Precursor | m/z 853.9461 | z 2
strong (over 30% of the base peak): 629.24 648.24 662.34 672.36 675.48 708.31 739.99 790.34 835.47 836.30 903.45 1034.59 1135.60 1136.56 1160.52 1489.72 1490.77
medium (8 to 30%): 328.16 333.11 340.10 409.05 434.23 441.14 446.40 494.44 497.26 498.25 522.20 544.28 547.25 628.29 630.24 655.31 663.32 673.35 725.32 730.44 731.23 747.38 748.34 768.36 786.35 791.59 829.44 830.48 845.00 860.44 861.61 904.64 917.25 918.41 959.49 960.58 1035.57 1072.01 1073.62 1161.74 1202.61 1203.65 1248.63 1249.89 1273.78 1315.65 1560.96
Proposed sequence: LDETLTMLKDLTDAK (secure)
Elemental formula: C73H127N17O27S
Mass error: -1.8 ppm
Bond coverage: 12 of 14
Protein match: Endoglucanase (HNR31_000514, A0A7V9Z474)
Protein positions: 4-18
Taxon: Thermaerobacillus caldiproteolyticus
Observed mass: 1705.878 Da
Order not shown by the fragments: L1-D2, A14-K15
What each peak is:
333.11	y3
434.23	y4
547.25	y5
662.34	y6
790.34	y7
903.45	y8
1034.59	y9
1135.60	y10
1248.63	y11
675.48	y12^2+
739.99	y13^2+
1160.52	b10
1489.72	b13
340.10	b3-H2O
441.14	b4-H2O
655.31	b6-H2O
786.35	b7-H2O
544.28	a5
845.00	p-H2O^2+
663.32	y6 M+1
904.64	y8 M+1
1035.57	y9 M+1
1136.56	y10 M+1
1490.77	b13 M+1

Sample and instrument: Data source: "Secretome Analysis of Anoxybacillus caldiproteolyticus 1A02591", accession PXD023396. This sample is of Thermaerobacillus caldiproteolyticus origin. Culture supernatant after 12 h at 55°C in casein medium; proteins precipitated with TCA/acetone, denatured in guanidine-HCl, reduced, alkylated, trypsin digested, ZipTip C18 desalted; LC-MS/MS on LTQ Orbitrap Elite. Recorded for this sample: strain: 1A02591; material: culture supernatant (secretome); medium: casein medium (0.3% casein, 0.2% yeast extract, artificial seawater, pH 7.5); time: 12 h growth at 55°C; extract: TCA/acetone precipitated proteins, trypsin digest; genome: JAEILW000000000. The peptides result from digestion with trypsin. Note that the data were acquired on LTQ Orbitrap Elite with CID fragmentation. The fragment scans are low resolution (about ±0.5 m/z).